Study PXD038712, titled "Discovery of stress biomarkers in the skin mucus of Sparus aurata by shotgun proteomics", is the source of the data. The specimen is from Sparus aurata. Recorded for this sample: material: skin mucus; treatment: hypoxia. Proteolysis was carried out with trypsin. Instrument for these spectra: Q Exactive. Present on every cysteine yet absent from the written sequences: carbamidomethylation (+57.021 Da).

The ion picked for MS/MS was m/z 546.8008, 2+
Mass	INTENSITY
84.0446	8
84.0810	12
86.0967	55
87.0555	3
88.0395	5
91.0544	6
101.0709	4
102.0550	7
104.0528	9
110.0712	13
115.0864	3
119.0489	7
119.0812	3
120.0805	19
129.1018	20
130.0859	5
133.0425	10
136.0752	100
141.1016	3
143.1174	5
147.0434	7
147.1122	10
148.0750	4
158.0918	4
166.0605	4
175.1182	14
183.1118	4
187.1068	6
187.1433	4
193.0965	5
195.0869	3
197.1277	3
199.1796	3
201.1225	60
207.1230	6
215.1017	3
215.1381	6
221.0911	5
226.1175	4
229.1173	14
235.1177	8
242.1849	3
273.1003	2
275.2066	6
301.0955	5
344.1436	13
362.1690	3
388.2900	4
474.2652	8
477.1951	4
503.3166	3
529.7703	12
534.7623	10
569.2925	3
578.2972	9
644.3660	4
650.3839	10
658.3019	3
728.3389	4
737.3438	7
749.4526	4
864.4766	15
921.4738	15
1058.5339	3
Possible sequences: {"DLDVFDLKK": "very strong"}
PTMs: none; Molecular formula: C50H81N11O16; Calculated monoisotopic mass: 1091.5863 Da; Mass error: +0.7 ppm; Bond coverage: 7 of 8; Measured neutral mass: 1091.587 Da; Residues whose order the peaks leave open: D1-L2
Peak annotations: 201.12 -> a2; 86.10 -> immonium L/I; 129.10 -> y1-H2O; 120.08 -> immonium F; 864.48 -> y7; 229.12 -> b2; 344.14 -> b3; 84.08 -> immonium K-NH3; 147.11 -> y1; 650.38 -> y5; 275.21 -> y2; 130.09 -> y1-NH3; 88.04 -> a1; 388.29 -> y3; 477.20 -> int(DVFD); 749.45 -> y6; 362.17 -> int(DVF); 503.32 -> y4